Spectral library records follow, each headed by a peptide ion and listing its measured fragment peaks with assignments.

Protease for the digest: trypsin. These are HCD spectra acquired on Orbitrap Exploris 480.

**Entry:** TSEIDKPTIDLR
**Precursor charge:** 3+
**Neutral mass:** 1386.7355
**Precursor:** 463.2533
| peak_mz | Int. | Annotation |
| --- | --- | --- |
| 102.055 | 14 | imm(E) |
| 116.070 | 16 |  |
| 120.081 | 13 |  |
| 129.102 | 63 |  |
| 136.076 | 10 |  |
| 143.081 | 17 |  |
| 143.117 | 22 |  |
| 157.133 | 12 |  |
| 161.092 | 63 | a(2) |
| 166.086 | 73 |  |
| 171.076 | 14 | b(2)-H2O |
| 171.112 | 12 |  |
| 175.118 | 26 | y(1) |
| 183.112 | 9 |  |
| 189.087 | 44 | b(2) |
| 215.139 | 15 | internal-TI |
| 217.082 | 17 | internal-SE |
| 226.118 | 21 |  |
| 230.084 | 11 |  |
| 244.129 | 27 | internal-DK |
| 247.109 | 17 |  |
| 288.202 | 84 | y(2) |
| 300.119 | 10 | b(3)-H2O |
| 322.188 | 10 |  |
| 403.227 | 11 | y(3) |
| 430.734 | 12 |  |
| 431.233 | 12 |  |
| 518.309 | 11 |  |
| 535.814 | 9 | y(9)^2+ |
| 563.329 | 33 |  |
| 591.331 | 9 | y(10)-H2O^2+ |
| 600.333 | 11 | y(10)^2+ |
| 617.363 | 9 | y(5) |
| 643.847 | 10 | y(11)^2+ |
| 678.355 | 94 |  |
| 714.413 | 100 | y(6) |
| 761.393 | 11 |  |
| 825.388 | 27 |  |
| 842.504 | 10 | y(7) |
| 957.538 | 12 | y(8) |
Chance of being right: 0.99

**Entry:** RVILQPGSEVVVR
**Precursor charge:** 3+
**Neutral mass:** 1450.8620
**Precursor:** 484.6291
| peak_mz | Int. | Annotation |
| --- | --- | --- |
| 101.071 | 39 | imm(Q) |
| 102.055 | 19 | imm(E) |
| 104.053 | 100 |  |
| 110.071 | 70 |  |
| 120.081 | 66 | b(2)-NH3^2+ |
| 129.102 | 21 |  |
| 136.076 | 34 |  |
| 147.112 | 19 |  |
| 157.133 | 21 |  |
| 159.092 | 19 |  |
| 175.119 | 50 | y(1) |
| 181.096 | 24 |  |
| 185.128 | 24 |  |
| 185.165 | 30 |  |
| 201.123 | 22 |  |
| 213.160 | 15 |  |
| 217.136 | 21 |  |
| 246.123 | 16 |  |
| 247.108 | 30 |  |
| 264.134 | 16 |  |
| 369.259 | 22 | b(3) |
| 393.224 | 38 |  |
| 423.235 | 20 |  |
| 461.165 | 15 |  |
| 474.268 | 25 |  |
| 476.237 | 76 |  |
| 482.344 | 40 | b(4) |
| 492.291 | 29 |  |
| 607.318 | 42 |  |
| 609.320 | 37 |  |
| 610.409 | 43 | b(5) |
| 637.330 | 38 |  |
| 678.355 | 71 |  |
| 684.405 | 25 |  |
| 688.406 | 16 | y(6) |
| 745.420 | 23 | y(7) |
| 746.370 | 29 |  |
| 841.418 | 15 |  |
| 842.469 | 43 | y(8) |
| 856.439 | 17 |  |
Chance of being right: 0.99

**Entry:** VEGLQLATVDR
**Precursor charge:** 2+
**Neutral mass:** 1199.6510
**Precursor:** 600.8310
| peak_mz | Int. | Annotation |
| --- | --- | --- |
| 129.102 | 27 |  |
| 136.076 | 100 |  |
| 143.118 | 12 |  |
| 169.134 | 8 |  |
| 171.113 | 26 |  |
| 175.088 | 6 |  |
| 175.119 | 10 | y(1) |
| 181.098 | 7 |  |
| 199.108 | 15 |  |
| 201.124 | 14 | a(2) |
| 217.137 | 8 |  |
| 229.118 | 15 | b(2) |
| 249.159 | 72 |  |
| 252.134 | 8 |  |
| 277.154 | 14 |  |
| 286.140 | 15 | b(3) |
| 319.172 | 8 |  |
| 385.171 | 12 |  |
| 390.209 | 16 |  |
| 489.278 | 22 |  |
| 490.274 | 14 |  |
| 514.215 | 8 |  |
| 527.291 | 13 |  |
| 561.297 | 14 | y(5) |
| 572.349 | 8 |  |
| 604.304 | 27 |  |
| 662.831 | 14 |  |
| 674.384 | 18 | y(6) |
| 712.373 | 8 |  |
| 713.360 | 24 |  |
| 717.389 | 35 |  |
| 761.380 | 9 |  |
| 761.881 | 33 |  |
| 802.440 | 18 | y(7) |
| 845.485 | 15 |  |
| 972.544 | 21 | y(9) |
| 1008.559 | 8 |  |
| 1009.549 | 13 |  |
| 1031.547 | 8 |  |
| 1138.582 | 7 |  |
Chance of being right: 0.99

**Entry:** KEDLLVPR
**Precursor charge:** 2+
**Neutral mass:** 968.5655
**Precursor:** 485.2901
| peak_mz | Int. | Annotation |
| --- | --- | --- |
| 101.071 | 8 |  |
| 104.053 | 18 |  |
| 105.066 | 5 |  |
| 110.071 | 7 |  |
| 129.102 | 28 |  |
| 136.076 | 16 |  |
| 147.113 | 6 |  |
| 157.133 | 51 |  |
| 159.076 | 7 |  |
| 166.086 | 9 |  |
| 175.119 | 21 | y(1) |
| 185.128 | 30 |  |
| 216.097 | 19 |  |
| 223.155 | 6 |  |
| 230.081 | 6 |  |
| 240.134 | 6 | b(2)-H2O |
| 251.150 | 6 |  |
| 272.167 | 7 |  |
| 286.164 | 6 |  |
| 290.147 | 9 |  |
| 301.186 | 12 |  |
| 371.239 | 5 | y(3) |
| 476.776 | 7 | parent-NH3^2+ |
| 552.239 | 12 |  |
| 571.319 | 100 |  |
| 597.410 | 8 | y(5) |
| 660.392 | 6 |  |
| 663.272 | 5 |  |
| 680.298 | 13 |  |
| 682.353 | 5 |  |
| 699.377 | 10 |  |
| 712.435 | 20 | y(6) |
| 720.366 | 12 |  |
| 722.366 | 11 |  |
| 728.356 | 8 |  |
| 786.409 | 56 |  |
| 811.341 | 6 |  |
| 841.477 | 23 | y(7) |
| 857.408 | 5 |  |
| 868.361 | 6 |  |
Chance of being right: 0.99